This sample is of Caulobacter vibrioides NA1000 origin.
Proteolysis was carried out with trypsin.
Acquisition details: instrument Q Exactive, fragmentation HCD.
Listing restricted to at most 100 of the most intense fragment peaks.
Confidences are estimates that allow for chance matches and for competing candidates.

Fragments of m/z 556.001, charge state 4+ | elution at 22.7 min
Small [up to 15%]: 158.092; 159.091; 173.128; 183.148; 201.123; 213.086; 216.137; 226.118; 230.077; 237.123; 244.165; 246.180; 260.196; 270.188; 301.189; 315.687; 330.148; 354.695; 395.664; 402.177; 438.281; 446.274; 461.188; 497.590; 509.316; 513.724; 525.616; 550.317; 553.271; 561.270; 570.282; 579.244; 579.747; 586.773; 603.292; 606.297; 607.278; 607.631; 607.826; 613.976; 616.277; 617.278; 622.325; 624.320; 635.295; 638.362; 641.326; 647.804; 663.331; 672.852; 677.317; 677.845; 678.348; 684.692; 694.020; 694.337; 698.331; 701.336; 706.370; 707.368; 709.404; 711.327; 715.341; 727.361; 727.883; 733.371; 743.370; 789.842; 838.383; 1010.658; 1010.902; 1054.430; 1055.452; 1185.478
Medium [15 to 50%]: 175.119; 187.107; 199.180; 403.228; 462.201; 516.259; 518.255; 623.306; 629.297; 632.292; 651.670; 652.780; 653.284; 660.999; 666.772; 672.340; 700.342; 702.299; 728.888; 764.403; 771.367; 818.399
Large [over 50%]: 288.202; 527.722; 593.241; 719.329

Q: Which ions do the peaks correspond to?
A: 175.119: y1; 288.202: y2; 403.228: y3; 518.255: y4; 632.292: y5; 719.329: y6; 818.399: y7; 607.278: y16(3+); 402.177: b3; 711.327: b6; 462.201: b8(2+); 1054.430: b9; 527.722: b9(2+); 1185.478: b10; 593.241: b10(2+); 666.772: b11(2+); 702.299: b12(2+); 158.092: y1-NH3; 237.123: a2; 187.107: internal VS; 213.086: internal PD; 230.077: internal ND

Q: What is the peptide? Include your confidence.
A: TYHATHPDMMFAVSNDDLR
ID confidence: 0.99

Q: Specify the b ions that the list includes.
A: b3, b6, b8, b9, b10, b11 and b12.